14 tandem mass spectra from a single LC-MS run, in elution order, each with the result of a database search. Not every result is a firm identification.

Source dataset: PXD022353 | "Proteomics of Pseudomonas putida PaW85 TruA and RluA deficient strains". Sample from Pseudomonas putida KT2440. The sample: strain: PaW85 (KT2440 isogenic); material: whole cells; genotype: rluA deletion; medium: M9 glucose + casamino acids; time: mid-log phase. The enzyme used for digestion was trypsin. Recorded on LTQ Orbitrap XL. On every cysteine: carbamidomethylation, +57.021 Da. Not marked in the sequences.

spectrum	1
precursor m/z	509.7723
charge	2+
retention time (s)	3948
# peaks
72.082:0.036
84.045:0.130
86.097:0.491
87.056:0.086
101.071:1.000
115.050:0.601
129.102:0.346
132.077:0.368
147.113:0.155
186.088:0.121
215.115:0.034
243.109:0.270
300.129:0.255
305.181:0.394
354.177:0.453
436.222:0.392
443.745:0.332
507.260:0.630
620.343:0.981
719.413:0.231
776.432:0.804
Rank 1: GGQGVIAMGTK (high)
Modifications: none | Chemical formula: C42H75N13O14S | Theoretical neutral mass: 1017.5277 Da | Mass error: +2.3 ppm | Protein match: DNA gyrase subunit A (gyrA, Q88M08) | Organism: Pseudomonas putida
What each peak is: [(101.071, "imm(Q)"), (620.343, "y6"), (776.432, "y8"), (507.260, "y5"), (115.050, "b2"), (86.097, "imm(L/I)"), (305.181, "y3"), (436.222, "y4"), (129.102, "y1-H2O"), (443.745, "y9-H2O 2+"), (243.109, "b3"), (300.129, "b4"), (719.413, "y7"), (147.113, "y1"), (84.045, "imm(Q-NH3)"), (186.088, "internal GQ"), (87.056, "a2"), (72.082, "imm(V)"), (215.115, "a3")]

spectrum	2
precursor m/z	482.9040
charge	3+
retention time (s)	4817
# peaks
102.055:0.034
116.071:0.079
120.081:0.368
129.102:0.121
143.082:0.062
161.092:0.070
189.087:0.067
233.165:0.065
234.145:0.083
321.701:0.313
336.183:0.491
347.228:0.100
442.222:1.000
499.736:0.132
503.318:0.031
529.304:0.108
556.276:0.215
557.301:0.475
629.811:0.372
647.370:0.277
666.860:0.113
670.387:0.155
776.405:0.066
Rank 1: STFIDPDGREPGR (fairly high)
Modifications: none | Chemical formula: C61H95N19O22 | Theoretical neutral mass: 1445.6899 Da | Mass error: +0.2 ppm | Protein match: Copper resistance protein A (copA-II, Q88C03) | Organism: Pseudomonas putida
What each peak is: [(442.222, "y8 2+"), (336.183, "y6 2+"), (629.811, "y11 2+"), (120.081, "imm(F)"), (556.276, "y10 2+"), (499.736, "y9 2+"), (161.092, "a2"), (189.087, "b2"), (102.055, "imm(E)")]
Probable second peptide in the scan: IGRTEIEGSGVLSK (3+), giving y2 234.145, y3 347.228, y5 503.318, b5 557.301, y7 647.370, b6 670.387

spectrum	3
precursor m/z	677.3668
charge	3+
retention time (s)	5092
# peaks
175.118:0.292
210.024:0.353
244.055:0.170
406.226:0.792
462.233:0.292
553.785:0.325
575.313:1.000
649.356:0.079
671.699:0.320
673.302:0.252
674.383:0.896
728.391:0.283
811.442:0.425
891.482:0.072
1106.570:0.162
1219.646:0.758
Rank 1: RHQQVIETGGLHVIASER (fairly high)
Modifications: none | Chemical formula: C86H144N30O27 | Theoretical neutral mass: 2029.0817 Da | Mass error: -1.5 ppm | Protein match: Protein translocase subunit SecA (secA, Q88N69) | Organism: Pseudomonas putida
What each peak is: [(575.313, "y5"), (674.383, "y6"), (406.226, "y7 2+"), (1219.646, "b11"), (811.442, "y7"), (553.785, "b10 2+"), (671.699, "parent-NH3 3+"), (175.118, "y1"), (462.233, "y4"), (728.391, "b13 2+"), (1106.570, "b10"), (649.356, "b5"), (891.482, "b7")]

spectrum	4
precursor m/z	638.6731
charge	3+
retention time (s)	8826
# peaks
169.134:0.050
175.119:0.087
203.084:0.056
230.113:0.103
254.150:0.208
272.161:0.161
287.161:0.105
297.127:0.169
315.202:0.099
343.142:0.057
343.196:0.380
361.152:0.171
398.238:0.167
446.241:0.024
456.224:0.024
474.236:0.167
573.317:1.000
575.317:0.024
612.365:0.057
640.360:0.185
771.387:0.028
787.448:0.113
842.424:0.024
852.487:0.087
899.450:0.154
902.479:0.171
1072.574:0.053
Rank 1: WRATQQAGLDTIPAMVR (fairly high)
Modifications: none | Chemical formula: C83H136N26O24S | Theoretical neutral mass: 1912.9942 Da | Mass error: +1.7 ppm | Protein match: Probable chromosome-partitioning protein ParB (parB, P0A151) | Organism: Pseudomonas putida
What each peak is: [(573.317, "y5"), (902.479, "y8"), (899.450, "b8"), (787.448, "y7"), (287.161, "y5 2+"), (230.113, "internal TQ"), (175.119, "y1"), (203.084, "internal AM"), (1072.574, "y10"), (771.387, "b6"), (842.424, "b7")]

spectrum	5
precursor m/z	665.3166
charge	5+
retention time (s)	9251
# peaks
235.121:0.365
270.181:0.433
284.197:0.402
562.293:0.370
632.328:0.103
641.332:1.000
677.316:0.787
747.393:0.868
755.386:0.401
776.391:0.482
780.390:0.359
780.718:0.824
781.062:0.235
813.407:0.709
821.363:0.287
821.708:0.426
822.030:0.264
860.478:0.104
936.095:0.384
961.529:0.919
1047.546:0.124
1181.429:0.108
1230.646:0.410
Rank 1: GLLAYTELPHASCDFNHDPHSAIVDASQTR (low)
What each peak is: [(641.332, "y12 2+"), (677.316, "y6"), (776.391, "y7"), (284.197, "b3"), (562.293, "y5"), (821.363, "y22 3+"), (1047.546, "y10"), (632.328, "y12-H2O 2+")]

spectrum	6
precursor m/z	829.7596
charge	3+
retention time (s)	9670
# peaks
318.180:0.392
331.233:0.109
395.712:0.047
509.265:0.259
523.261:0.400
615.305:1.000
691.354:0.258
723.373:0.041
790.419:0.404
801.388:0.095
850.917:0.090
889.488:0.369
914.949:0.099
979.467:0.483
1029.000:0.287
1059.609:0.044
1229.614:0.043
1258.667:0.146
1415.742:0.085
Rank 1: LGFLVEQVEKDPDNALCRVER (fairly high)
Modifications: only the fixed ones | Chemical formula: C107H175N31O35S | Theoretical neutral mass: 2486.2588 Da | Mass error: -0.7 ppm | Protein match: Dehydrogenase subunit (PP_1661, Q88MB3) | Organism: Pseudomonas putida
What each peak is: [(615.305, "y10 2+"), (979.467, "y16 2+"), (318.180, "b3"), (1029.000, "y17 2+"), (509.265, "y8 2+"), (1258.667, "b11"), (914.949, "y15 2+"), (801.388, "y13 2+"), (850.917, "y14 2+"), (1229.614, "y10")]

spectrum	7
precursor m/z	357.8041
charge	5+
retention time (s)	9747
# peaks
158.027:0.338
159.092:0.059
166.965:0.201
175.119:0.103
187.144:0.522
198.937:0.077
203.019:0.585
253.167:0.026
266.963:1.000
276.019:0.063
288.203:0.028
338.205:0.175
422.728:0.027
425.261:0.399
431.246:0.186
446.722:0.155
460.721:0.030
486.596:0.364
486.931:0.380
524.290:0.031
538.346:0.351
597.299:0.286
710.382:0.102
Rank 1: LTLLRPDDWHIHLR (high)
Modifications: none | Chemical formula: C82H129N25O20 | Theoretical neutral mass: 1783.9846 Da | Mass error: -0.3 ppm | Protein match: Dihydroorotase (pyrC, Q88NW7) | Organism: Pseudomonas putida
What each peak is: [(187.144, "a2"), (425.261, "y3"), (486.931, "y11 3+ M+1"), (486.596, "y11 3+"), (538.346, "y4"), (431.246, "y6 2+"), (338.205, "y5 2+"), (175.119, "y1"), (159.092, "imm(W)"), (524.290, "y12 3+"), (288.203, "y2"), (422.728, "y6-NH3 2+")]

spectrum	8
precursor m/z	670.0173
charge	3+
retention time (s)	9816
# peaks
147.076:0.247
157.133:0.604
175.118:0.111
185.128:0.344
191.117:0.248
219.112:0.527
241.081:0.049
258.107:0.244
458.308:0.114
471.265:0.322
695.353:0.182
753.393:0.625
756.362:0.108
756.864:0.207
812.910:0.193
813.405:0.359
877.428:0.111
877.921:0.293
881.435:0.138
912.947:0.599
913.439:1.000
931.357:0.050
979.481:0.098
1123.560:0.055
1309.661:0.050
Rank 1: FAVGQPVSVELWSHPQAR (fairly high)
Modifications: none | Chemical formula: C92H138N26O25 | Theoretical neutral mass: 2007.0326 Da | Mass error: -1.3 ppm | Protein match: RND membrane fusion protein (PP_1516, Q88MQ4) | Organism: Pseudomonas putida
What each peak is: [(753.393, "y13 2+"), (219.112, "b2"), (471.265, "y4"), (191.117, "a2"), (695.353, "y6"), (881.435, "y7"), (175.118, "y1"), (1123.560, "y9"), (1309.661, "y11")]

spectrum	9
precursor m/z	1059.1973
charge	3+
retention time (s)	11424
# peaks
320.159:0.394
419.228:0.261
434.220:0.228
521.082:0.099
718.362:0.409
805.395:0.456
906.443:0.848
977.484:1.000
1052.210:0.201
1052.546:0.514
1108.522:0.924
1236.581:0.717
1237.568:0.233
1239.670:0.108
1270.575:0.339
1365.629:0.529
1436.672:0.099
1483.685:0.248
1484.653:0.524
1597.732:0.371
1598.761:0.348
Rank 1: GLSVAVKNANDGISIAQTAEGAMATSGNIMQR (fairly high)
Modifications: none | Chemical formula: C130H223N41O47S2 | Theoretical neutral mass: 3174.5761 Da | Mass error: -1.9 ppm | Protein match: Flagellin (fliC, Q88ES5) | Organism: Pseudomonas putida
What each peak is: [(977.484, "y9"), (1108.522, "y10"), (906.443, "y8"), (1236.581, "y12"), (1365.629, "y13"), (1052.546, "b11-NH3"), (805.395, "y7"), (718.362, "y6"), (434.220, "y3"), (1239.670, "b13"), (1436.672, "y14")]

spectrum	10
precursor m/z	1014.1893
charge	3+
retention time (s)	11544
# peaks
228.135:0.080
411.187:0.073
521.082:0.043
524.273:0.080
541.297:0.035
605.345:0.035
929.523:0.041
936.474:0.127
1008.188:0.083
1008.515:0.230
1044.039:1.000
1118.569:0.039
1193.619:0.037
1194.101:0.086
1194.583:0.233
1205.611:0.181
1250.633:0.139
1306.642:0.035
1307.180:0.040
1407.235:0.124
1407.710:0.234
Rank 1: QVAELINADPREIVWTSGATESDNLALK (low) / QVAELINADPREIVWTSGATESDNLAIK (low)
What each peak is for the first candidate: [(1044.039, "y19 2+"), (1008.515, "parent-NH3 3+"), (1205.611, "y12"), (1250.633, "y23 2+"), (936.474, "b9-H2O"), (1407.235, "y26 2+"), (1194.101, "y22 2+"), (1008.188, "parent-H2O 3+"), (228.135, "b2"), (524.273, "b5-NH3"), (411.187, "b4-NH3"), (1307.180, "y24 2+"), (1118.569, "y11"), (1306.642, "y13"), (541.297, "b5")]

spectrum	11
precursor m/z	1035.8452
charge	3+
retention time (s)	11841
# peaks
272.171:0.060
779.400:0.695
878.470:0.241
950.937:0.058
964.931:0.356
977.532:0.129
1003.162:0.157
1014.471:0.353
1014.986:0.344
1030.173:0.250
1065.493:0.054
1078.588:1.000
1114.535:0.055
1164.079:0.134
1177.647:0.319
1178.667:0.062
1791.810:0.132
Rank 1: VPGDDAEFTRDLFEAQHVTVVPGSYLSR (low)
What each peak is: [(1078.588, "y10"), (779.400, "y7"), (964.931, "b17 2+"), (1014.471, "b18 2+"), (1177.647, "y11"), (1030.173, "parent-NH3 3+"), (878.470, "y8"), (1164.079, "b21 2+"), (1791.810, "b16"), (977.532, "y9"), (1114.535, "b20 2+")]

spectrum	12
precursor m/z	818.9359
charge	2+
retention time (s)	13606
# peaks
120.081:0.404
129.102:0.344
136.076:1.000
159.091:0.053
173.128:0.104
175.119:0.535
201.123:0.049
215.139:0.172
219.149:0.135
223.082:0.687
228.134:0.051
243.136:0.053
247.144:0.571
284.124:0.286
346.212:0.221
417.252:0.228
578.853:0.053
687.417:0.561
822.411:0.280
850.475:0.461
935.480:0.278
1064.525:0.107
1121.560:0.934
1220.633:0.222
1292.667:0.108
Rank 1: VFVAVGELESFAAAAR (high)
Modifications: none | Chemical formula: C75H117N19O22 | Theoretical neutral mass: 1635.8621 Da | Mass error: -2.9 ppm | Protein match: Transcriptional regulator, LysR family (PP_1164, Q88NP3) | Organism: Pseudomonas putida
What each peak is: [(1121.560, "y11"), (247.144, "b2"), (175.119, "y1"), (120.081, "imm(F)"), (822.411, "y8"), (935.480, "y9"), (417.252, "b4"), (1220.633, "y12"), (346.212, "b3"), (215.139, "internal EL-CO"), (219.149, "a2"), (1064.525, "y10"), (243.136, "internal EL"), (228.134, "internal AVG")]

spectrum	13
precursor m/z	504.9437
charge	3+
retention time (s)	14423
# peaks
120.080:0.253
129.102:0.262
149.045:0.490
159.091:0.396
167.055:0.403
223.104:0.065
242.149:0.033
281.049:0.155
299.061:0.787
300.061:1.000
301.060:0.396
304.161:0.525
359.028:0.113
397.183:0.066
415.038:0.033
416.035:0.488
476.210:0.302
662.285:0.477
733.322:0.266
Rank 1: QLLQALLAWGDER (fairly high)
Modifications: none | Chemical formula: C68H109N19O20 | Theoretical neutral mass: 1511.8096 Da | Mass error: -0.2 ppm | Protein match: N-formylglutamate deformylase (hutG, Q88D00) | Organism: Pseudomonas putida
What each peak is: [(304.161, "y2"), (662.285, "y5"), (159.091, "imm(W)"), (476.210, "y4"), (733.322, "y6"), (242.149, "b2")]

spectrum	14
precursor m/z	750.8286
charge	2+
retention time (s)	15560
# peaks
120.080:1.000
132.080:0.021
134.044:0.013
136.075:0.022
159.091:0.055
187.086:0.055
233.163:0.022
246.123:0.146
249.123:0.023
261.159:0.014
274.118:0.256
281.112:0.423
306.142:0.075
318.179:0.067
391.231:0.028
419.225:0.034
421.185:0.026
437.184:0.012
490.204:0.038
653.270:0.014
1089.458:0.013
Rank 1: SWFSYMTFGLFD (fairly high)
Modifications: none | Chemical formula: C74H93N13O19S | Theoretical neutral mass: 1499.6431 Da | Mass error: -0.3 ppm | Protein match: Outer membrane protein assembly factor BamD (bamD, Q88Q73) | Organism: Pseudomonas putida
What each peak is: [(120.080, "imm(F)"), (281.112, "y2"), (274.118, "b2"), (246.123, "a2"), (306.142, "internal TFG"), (318.179, "internal FGL"), (159.091, "imm(W)"), (490.204, "b4-H2O"), (421.185, "b3"), (249.123, "internal TF"), (233.163, "internal LF-CO"), (136.075, "imm(Y)"), (261.159, "internal LF"), (653.270, "b5-H2O"), (1089.458, "b9-H2O"), (134.044, "y1"), (437.184, "internal MTFG")]